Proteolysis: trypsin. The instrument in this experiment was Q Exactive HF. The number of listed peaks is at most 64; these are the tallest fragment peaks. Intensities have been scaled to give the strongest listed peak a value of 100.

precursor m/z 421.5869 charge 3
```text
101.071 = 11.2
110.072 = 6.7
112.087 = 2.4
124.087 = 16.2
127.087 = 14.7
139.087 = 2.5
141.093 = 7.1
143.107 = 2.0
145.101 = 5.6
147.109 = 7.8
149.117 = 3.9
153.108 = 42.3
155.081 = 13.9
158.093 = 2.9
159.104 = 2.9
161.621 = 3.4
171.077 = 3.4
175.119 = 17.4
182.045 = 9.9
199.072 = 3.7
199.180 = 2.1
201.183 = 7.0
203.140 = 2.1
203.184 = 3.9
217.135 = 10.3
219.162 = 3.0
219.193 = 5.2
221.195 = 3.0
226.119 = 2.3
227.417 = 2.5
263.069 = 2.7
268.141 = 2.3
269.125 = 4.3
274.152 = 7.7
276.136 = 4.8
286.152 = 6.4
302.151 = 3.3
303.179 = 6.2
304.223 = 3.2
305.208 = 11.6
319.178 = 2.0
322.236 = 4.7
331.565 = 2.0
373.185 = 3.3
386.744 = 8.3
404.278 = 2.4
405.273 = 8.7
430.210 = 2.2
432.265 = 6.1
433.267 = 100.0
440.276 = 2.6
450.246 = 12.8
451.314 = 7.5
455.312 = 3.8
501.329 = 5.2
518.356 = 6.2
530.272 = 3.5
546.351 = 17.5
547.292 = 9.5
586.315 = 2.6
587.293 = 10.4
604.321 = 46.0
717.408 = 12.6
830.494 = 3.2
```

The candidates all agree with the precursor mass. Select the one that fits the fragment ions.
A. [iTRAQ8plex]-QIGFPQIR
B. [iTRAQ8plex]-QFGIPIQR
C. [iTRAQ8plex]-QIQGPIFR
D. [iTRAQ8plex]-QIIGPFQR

Selected: D, [iTRAQ8plex]-QIIGPFQR. Series b and y, matched ions: 5 for A, 4 for B, 5 for C and 10 for D.

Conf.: very strong
Peak annotations: 175.119 (y1), 303.179 (y2), 450.246 (y3), 547.292 (y4), 274.152 (y4++), 604.321 (y5), 717.408 (y6), 830.494 (y7), 433.267 (b1), 546.351 (b2), 158.093 (y1-NH3), 286.152 (y2-NH3), 530.272 (y4-NH3), 587.293 (y5-NH3), 405.273 (a1), 518.356 (a2), 127.087 (GP-CO internal), 155.081 (GP internal), 276.136 (FQ internal), 302.151 (GPF internal), 373.185 (PFQ internal), 430.210 (GPFQ internal), 101.071 (immonium Q), 112.087 (immonium R-NH3)